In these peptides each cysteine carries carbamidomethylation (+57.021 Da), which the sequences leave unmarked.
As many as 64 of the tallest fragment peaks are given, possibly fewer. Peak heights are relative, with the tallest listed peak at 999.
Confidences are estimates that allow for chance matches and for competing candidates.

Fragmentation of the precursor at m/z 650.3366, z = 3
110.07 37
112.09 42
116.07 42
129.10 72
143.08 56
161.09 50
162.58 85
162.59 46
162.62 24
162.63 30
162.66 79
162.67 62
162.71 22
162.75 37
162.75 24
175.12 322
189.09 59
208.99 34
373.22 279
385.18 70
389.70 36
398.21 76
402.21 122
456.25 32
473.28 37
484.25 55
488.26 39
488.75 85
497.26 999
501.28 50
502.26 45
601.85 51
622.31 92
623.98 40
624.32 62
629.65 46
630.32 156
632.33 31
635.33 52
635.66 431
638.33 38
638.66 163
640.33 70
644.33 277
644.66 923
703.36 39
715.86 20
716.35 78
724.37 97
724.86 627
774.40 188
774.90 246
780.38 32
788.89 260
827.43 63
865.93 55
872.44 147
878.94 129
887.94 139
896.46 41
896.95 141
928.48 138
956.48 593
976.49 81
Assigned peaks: 175.12 y1+ +R, 373.22 y3+ +PT, 502.26 y4+ +E, 398.21 y6++ +HR, 497.26 y8++ +PT, 724.86 y12++, 774.40 y13++ +V, 189.09 b2+ +ST, 402.21 b4+ +GR, 501.28 b5+ +V, 827.43 b8+ +PTQ, 956.48 b9+ +E, 724.37 b13++, 788.89 b14++ +E, 887.94 b16++ +PT, 389.70 y6-NH3++, 976.49 y8-NH3+, 488.26 y8-H2O++, 488.75 y8-NH3++, 716.35 y12-NH3++, 872.44 y15-NH3++, 385.18 b4-NH3+, 484.25 b5-NH3+, 715.86 b13-NH3++, 780.38 b14-NH3++, 878.94 b16-H2O++, 161.09 a2+, 473.28 a5+, 928.48 a9+, 644.33 precursor-H2O+++, 644.66 precursor-NH3+++, 110.07 H immonium, 112.09 R-NH3 immonium, 774.90 y13++ 13C
Best match: STGRVPTQEPTHREPTR
ID confidence: 99%
PTMs: none | Calculated mass: 1947.9875 Da | Mass error: +0.2 ppm | Intensity explained: 75% | Bond coverage: 9 of 16 | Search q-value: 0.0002 | Neutral mass: 1947.988 Da

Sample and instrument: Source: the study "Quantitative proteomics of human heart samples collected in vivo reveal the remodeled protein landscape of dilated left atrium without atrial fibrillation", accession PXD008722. Species sampled: Homo sapiens. Tissue homogenized, TCA precipitated, reduced/alkylated, Lys-C/trypsin in-solution digest, C18 SepPak desalting, high-pH reversed-phase prefractionation into 12 fractions; nano-LC C18 1 h gradient, Q Exactive HF, positive ESI, data-dependent Top12 HCD. The protease here was trypsin. Fragmentation type: HCD.